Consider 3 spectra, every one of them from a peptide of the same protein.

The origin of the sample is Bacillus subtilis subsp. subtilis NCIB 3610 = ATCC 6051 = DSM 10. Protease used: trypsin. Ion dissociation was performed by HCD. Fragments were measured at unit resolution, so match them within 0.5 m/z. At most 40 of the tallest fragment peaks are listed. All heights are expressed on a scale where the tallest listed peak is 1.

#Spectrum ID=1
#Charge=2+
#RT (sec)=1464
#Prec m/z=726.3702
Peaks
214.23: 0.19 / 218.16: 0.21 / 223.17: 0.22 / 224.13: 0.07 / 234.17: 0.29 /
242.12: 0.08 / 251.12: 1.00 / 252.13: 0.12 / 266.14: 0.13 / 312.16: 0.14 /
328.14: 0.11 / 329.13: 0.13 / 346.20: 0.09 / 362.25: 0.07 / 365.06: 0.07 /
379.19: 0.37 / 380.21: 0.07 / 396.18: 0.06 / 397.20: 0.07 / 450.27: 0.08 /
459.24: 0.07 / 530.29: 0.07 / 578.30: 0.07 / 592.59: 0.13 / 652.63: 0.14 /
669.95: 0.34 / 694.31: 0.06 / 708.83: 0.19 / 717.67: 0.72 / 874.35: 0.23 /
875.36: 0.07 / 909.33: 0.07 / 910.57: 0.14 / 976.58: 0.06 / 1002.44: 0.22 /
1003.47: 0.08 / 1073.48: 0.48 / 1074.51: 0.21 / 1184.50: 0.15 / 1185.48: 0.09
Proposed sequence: LHQAQFGQMVHR
Reliability: near certain
Runners-up: -
Labelled peaks:
a_2	223.17
b_2	251.12
y_2	312.16
b_3-NH3	362.25
b_3	379.19
b_3 isotope	380.21
b_4	450.27
b_5	578.30
y_11²⁺	669.95
prec-H2O²⁺	717.67
y_7	874.35
y_7 isotope	875.36
b_8	910.57
y_8	1002.44
y_8 isotope	1003.47
y_9	1073.48
y_9 isotope	1074.51
y_10-NH3	1184.50
y_10-NH3 isotope	1185.48

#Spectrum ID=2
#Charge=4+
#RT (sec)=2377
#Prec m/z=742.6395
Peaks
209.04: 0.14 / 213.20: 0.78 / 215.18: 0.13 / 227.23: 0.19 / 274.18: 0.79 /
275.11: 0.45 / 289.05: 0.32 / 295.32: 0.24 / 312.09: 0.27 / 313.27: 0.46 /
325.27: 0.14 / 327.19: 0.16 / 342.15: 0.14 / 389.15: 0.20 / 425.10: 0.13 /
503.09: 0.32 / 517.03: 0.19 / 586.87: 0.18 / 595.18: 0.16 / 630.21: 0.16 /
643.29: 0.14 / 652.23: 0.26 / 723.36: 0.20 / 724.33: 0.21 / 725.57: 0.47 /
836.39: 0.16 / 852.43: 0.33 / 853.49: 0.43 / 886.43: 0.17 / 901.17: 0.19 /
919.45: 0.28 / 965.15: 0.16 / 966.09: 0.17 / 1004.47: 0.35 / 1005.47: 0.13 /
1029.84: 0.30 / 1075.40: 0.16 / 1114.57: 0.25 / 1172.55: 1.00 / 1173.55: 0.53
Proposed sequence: IVVVTNNGIEEQGRHQDLIEAGGLYSR
Reliability: near certain
Runners-up: -
Labelled peaks:
b_2	213.20
b_3	312.09
y_3	425.10
y_5	595.18
y_6	652.23
y_7	723.36
y_15²⁺	836.39
y_8	852.43
y_23³⁺	853.49
y_24³⁺	886.43
y_25³⁺	919.45
y_17²⁺	965.15
y_18²⁺	1029.84

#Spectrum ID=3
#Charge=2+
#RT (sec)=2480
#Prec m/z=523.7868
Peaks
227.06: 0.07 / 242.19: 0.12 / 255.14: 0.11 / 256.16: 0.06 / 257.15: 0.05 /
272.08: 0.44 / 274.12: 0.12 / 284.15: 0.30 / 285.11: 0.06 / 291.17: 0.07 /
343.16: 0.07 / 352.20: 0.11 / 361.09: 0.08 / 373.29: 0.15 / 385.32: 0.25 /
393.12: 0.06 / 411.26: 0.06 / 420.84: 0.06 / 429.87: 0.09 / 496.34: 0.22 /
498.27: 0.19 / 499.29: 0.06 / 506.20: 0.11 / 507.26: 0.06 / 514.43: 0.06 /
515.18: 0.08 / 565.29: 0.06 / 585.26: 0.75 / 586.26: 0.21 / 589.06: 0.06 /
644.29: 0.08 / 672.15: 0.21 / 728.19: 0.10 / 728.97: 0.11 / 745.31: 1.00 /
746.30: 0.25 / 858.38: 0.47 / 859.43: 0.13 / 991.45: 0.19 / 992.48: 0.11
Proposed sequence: STLC(+57.02)SLLPR
Reliability: near certain
Runners-up: -
Labelled peaks:
y_2-NH3	255.14
y_2	272.08
a_3	274.12
b_3-H2O or y_5-H2O²⁺	284.15
y_6²⁺	373.29
y_3	385.32
y_7-H2O²⁺	420.84
y_7²⁺	429.87
y_4	498.27
y_4 isotope	499.29
y_5	585.26
y_5 isotope	586.26
b_6-H2O	644.29
y_6	745.31
y_6 isotope	746.30
y_7	858.38
y_7 isotope	859.43

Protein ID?
Uncharacterized ABC transporter ATP-binding protein YwjA (ywjA, P45861).

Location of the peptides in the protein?
STLCSLLPR (373-381), IVVVTNNGIEEQGRHQDLIEAGGLYSR (537-563), LHQAQFGQMVHR (564-575).

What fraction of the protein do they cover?
48 of 575 residues covered (8%).